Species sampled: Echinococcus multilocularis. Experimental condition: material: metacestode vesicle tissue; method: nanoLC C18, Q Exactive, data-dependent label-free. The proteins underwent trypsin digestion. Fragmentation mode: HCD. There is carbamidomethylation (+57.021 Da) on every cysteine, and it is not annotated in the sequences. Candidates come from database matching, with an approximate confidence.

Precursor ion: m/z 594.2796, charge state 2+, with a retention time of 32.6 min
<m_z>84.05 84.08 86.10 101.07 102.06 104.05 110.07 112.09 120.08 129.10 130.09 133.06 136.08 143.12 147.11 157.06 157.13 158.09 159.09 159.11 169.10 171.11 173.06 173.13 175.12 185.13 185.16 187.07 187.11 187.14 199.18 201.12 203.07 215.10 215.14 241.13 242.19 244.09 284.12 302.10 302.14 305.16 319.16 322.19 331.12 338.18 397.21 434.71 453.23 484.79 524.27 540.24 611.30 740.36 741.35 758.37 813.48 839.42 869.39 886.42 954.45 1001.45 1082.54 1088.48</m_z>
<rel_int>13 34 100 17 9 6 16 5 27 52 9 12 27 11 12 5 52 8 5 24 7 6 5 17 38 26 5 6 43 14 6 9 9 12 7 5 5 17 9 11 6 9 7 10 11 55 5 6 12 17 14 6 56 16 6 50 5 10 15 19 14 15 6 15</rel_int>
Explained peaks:
m/z 175.12: y1
m/z 322.19: y2
m/z 453.23: y3
m/z 524.27: y4
m/z 611.30: y5
m/z 758.37: y6
m/z 886.42: y7
m/z 1001.45: y8
m/z 1088.48: y9
m/z 187.11: b2
m/z 302.14: b3
m/z 158.09: y1-NH3
m/z 305.16: y2-NH3
m/z 740.36: y6-H2O
m/z 869.39: y7-NH3
m/z 434.71: y7-H2O²⁺
m/z 169.10: b2-H2O
m/z 284.12: b3-H2O
m/z 159.11: a2
m/z 331.12: int(SDQ)
m/z 84.05: imm(Q-NH3)
m/z 101.07: imm(Q)
m/z 104.05: imm(M)
m/z 112.09: imm(R-NH3)
m/z 120.08: imm(F)
Likeliest peptide: VSDQFSAMFR [confident]
Formula: C52H78N14O16S | Calculated mass: 1186.5441 Da | Explained intensity: 41% | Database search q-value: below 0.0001 | Protein match: Tubulin beta-3 chain (TUB-3, Q9NFZ5) | Protein positions: 381-390 | Protein's organism: Echinococcus multilocularis | Measured neutral mass: 1186.545 Da
Another precursor seems to contribute: ALVDGELKDVSLSDYR/3 at m/z 593.98, with b2 185.13, y2 338.18, y4 540.24, y7 839.42, y8 954.45, y9 1082.54